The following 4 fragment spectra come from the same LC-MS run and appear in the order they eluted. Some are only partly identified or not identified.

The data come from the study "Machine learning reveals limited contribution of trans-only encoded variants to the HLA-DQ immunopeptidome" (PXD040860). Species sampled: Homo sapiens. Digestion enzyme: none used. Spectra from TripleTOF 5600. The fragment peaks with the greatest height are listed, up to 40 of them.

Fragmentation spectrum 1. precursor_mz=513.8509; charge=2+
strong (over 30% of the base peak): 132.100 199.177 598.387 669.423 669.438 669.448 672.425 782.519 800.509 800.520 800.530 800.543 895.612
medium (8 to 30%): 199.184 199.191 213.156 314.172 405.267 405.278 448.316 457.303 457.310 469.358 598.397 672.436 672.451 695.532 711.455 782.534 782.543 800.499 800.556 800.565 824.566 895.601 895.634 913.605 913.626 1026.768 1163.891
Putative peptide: ILKKVLEAL
Estimated probability: 0.95
Chemical formula: C49H91N11O12; Cleavages seen: 6 of 8; Observed mass: 1025.687 Da
Explained peaks: y(1) (132.10) | a(2) (199.18) | y(3)-H2O (314.17) | b(8)(2+) (448.32) | y(8)(2+) (457.31) | internal LKKV (469.36) | y(6) (672.43) | b(6) (695.53) | y(7)-H2O (782.52) | y(7) (800.52) | b(7) (824.57) | b(8) (895.60) | y(8) (913.61)

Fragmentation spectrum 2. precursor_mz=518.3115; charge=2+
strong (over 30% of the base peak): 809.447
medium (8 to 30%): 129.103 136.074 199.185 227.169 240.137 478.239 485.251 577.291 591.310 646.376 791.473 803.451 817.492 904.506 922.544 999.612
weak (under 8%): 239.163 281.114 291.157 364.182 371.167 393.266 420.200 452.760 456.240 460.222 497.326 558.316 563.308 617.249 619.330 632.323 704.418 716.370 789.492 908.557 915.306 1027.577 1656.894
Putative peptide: LLYEKGISL
Estimated probability: 0.95
Chemical formula: C49H82N10O14; Cleavages seen: 6 of 8; Observed mass: 1034.608 Da
Explained peaks: Y immonium (136.07) | a(2) (199.19) | b(2) (227.17) | b(8)(2+) (452.76) | internal YEKG (478.24) | y(6) (646.38) | b(6) (704.42) | a(7) (789.49) | y(7) (809.45) | b(7) (817.49) | b(8) (904.51) | y(8) (922.54)

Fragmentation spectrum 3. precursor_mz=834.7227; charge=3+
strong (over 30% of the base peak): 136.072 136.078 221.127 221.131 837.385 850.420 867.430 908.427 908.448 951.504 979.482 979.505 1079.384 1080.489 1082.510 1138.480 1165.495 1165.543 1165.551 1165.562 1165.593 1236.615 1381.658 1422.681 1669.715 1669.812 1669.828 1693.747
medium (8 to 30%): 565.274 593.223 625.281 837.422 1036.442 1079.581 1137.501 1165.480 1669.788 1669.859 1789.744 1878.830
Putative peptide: KDYAFIHFDERDGAVKAMEEM
Estimated probability: 0.70
Next best: EEPRAPWIEQEGPEYWDRNT 0.10
More than one peptide fits the precursor and some of the fragments.
Observed mass: 2501.146 Da
Explained peaks (top candidate): Y immonium (136.08) | b(5) (625.28) | y(7) (837.39) | y(8) (908.43) | y(10) (1080.49) | b(9) (1137.50) | y(11) (1236.62) | b(11) (1422.68)

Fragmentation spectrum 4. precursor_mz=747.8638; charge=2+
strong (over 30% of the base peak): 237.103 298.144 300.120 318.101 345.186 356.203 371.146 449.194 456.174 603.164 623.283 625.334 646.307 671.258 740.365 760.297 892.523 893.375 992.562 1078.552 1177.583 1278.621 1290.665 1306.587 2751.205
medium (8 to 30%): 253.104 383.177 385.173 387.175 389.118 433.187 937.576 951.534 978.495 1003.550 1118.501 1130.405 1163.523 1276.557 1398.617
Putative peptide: not identified
Observed mass: 1493.713 Da